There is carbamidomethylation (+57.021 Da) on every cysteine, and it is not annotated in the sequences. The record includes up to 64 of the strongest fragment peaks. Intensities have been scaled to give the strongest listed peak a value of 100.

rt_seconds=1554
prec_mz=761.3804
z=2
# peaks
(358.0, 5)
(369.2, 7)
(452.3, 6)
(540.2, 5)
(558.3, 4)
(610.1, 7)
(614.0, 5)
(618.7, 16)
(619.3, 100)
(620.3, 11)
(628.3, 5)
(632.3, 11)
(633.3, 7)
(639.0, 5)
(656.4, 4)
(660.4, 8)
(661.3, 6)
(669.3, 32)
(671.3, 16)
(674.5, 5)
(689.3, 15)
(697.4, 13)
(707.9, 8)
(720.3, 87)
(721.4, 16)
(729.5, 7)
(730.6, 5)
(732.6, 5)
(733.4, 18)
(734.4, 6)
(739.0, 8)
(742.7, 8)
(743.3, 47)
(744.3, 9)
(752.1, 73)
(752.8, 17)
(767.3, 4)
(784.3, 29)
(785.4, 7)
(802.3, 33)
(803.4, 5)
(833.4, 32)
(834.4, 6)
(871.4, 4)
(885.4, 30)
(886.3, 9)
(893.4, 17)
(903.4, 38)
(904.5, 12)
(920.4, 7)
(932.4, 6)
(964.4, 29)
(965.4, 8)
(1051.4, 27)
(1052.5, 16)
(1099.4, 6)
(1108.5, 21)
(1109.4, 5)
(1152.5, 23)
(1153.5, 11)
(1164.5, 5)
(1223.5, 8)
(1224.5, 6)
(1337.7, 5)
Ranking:
1. ALTQGSMITPSCQK (0.90)
Theoretical neutral mass: 1520.7327 Da
Precursor error: +8.9 ppm
Matched intensity: 67%
Bond coverage: 8 of 13
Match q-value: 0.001
Measured neutral mass: 1520.746 Da
Specificity: one end was not made by the enzyme
Order not fixed by the main ion series: A1-L2, P10-K14
Peak labels:
mz,ion
540.2,b6-H2O
558.3,b6
618.7,y11(2+)
619.3,y5
620.3,y5 isotope
669.3,y12(2+)
671.3,b7-H2O
689.3,b7
720.3,y6
721.4,y6 isotope
752.1,prec-H2O(2+)
784.3,b8-H2O
802.3,b8
803.4,b8 isotope
833.4,y7
834.4,y7 isotope
885.4,b9-H2O
886.3,b9-H2O isotope
903.4,b9
904.5,b9 isotope
964.4,y8
965.4,y8 isotope
1051.4,y9
1052.5,y9 isotope
1108.5,y10
1109.4,y10 isotope
1337.7,y12

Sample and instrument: Conditions of this sample: run type: standard; material: synthetic tryptic peptide pool. Tandem mass spectra were obtained on Orbitrap Fusion ETD by means of CID fragmentation. Fragment tolerance: 0.5 m/z. No biological sample was used; the peptides were synthesised.